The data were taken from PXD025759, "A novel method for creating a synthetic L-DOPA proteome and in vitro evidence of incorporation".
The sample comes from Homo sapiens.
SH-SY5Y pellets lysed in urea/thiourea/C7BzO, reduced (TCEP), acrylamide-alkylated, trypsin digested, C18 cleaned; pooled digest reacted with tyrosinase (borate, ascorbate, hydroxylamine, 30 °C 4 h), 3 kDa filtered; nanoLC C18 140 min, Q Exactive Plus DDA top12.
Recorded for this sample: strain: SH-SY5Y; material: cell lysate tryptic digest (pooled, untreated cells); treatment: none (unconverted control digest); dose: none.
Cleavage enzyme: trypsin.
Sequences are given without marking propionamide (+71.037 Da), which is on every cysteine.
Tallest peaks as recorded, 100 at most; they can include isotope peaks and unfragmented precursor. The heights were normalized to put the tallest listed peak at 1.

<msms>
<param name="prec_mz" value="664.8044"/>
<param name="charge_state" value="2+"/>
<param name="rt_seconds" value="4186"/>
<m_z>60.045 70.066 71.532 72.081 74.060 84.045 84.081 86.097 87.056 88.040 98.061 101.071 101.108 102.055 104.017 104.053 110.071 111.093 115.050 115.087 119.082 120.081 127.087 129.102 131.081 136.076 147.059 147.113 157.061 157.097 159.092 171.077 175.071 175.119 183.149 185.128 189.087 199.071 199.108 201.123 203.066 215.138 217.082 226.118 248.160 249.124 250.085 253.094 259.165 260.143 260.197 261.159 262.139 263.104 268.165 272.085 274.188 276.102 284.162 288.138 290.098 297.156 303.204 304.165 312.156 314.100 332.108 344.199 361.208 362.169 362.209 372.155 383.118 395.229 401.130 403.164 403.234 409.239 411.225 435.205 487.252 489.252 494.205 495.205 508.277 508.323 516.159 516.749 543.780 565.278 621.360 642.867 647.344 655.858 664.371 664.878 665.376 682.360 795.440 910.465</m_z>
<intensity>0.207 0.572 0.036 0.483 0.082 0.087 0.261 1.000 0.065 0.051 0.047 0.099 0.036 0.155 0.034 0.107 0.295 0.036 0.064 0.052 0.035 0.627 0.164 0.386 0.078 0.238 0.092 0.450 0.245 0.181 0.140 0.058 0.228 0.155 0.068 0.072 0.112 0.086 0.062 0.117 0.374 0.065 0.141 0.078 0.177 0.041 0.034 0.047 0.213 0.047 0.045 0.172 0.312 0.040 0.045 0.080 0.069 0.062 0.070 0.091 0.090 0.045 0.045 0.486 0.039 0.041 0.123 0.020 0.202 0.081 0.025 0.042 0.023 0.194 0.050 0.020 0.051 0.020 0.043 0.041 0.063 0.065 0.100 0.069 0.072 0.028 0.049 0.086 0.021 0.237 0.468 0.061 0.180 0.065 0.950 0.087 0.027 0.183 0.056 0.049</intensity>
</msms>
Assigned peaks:
86.10 → imm L/I
120.08 → imm F
147.11 → y1
129.10 → y1-H2O
203.07 → b2
84.08 → imm K-NH3
175.07 → a2
60.05 → a1
395.23 → y3
682.36 → y5
248.16 → y2
102.06 → imm E
332.11 → internal-DSE
290.10 → b3
84.05 → imm E-H2O
74.06 → imm T
272.09 → b3-H2O
795.44 → y6
88.04 → imm D
401.13 → b4-H2O
910.47 → y7
516.16 → b5-H2O
435.21 → internal-CLF
314.10 → internal-DSE-H2O
101.11 → imm K
362.21 → internal-LFT
403.16 → internal-DIC
344.20 → internal-LFT-H2O
Call: SDSEDICLFTK
ID confidence: near certain
Also possible: none in contention
Mods: only the fixed ones
Chemical formula: C56H89N13O22S
Error: -1.8 ppm
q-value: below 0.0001
Measured neutral mass: 1327.594 Da